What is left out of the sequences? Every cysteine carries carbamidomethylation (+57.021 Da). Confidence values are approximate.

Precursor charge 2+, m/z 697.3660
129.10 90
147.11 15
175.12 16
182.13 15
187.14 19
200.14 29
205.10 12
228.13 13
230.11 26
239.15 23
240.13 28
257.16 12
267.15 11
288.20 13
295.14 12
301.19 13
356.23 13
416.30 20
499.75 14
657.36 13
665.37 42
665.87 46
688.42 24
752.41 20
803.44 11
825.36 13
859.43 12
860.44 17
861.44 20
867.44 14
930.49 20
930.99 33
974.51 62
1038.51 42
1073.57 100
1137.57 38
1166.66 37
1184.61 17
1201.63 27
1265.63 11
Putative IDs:
* KQVGNDFAVIM[Oxidation]R 99%
Mods: oxidation on M11
Elemental formula: C60H100N18O18S
Theoretical neutral mass: 1392.7184 Da
Precursor error: -0.7 ppm
Share of listed intensity explained: 52%
Bond coverage: 6 of 11
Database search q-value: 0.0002
From protein: Predicted NADH:flavin oxidoreductase/NADH oxidase (Fjoh_3385, A5FEG6)
Neutral mass: 1392.717 Da
Order not fixed by the main ion series: G4-N5, F7-M11
Peaks accounted for: 1073.57 y10-CH4SO; 974.51 y9-CH4SO; 665.87 parent-CH4SO(2+) iso1; 665.37 parent-CH4SO(2+); 1038.51 y9; 1137.57 y10; 240.13 b2-NH3; 1201.63 y11-CH4SO; 688.42 y6-CH4SO; 239.15 b2-H2O; 752.41 y6; 175.12 y1; 867.44 y7; 356.23 b3; 257.16 b2; 1265.63 y11; 803.44 y7-CH4SO

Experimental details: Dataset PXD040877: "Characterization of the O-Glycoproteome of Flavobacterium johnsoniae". The material is from Flavobacterium johnsoniae UW101. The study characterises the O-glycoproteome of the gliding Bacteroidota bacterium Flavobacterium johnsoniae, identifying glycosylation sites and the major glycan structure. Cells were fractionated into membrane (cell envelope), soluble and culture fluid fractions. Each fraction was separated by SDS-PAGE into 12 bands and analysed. Sample conditions: strain: UW101; extract: SDS-PAGE gel bands, trypsin digest. The proteins underwent trypsin digestion. Analysis was carried out on Orbitrap Fusion Lumos.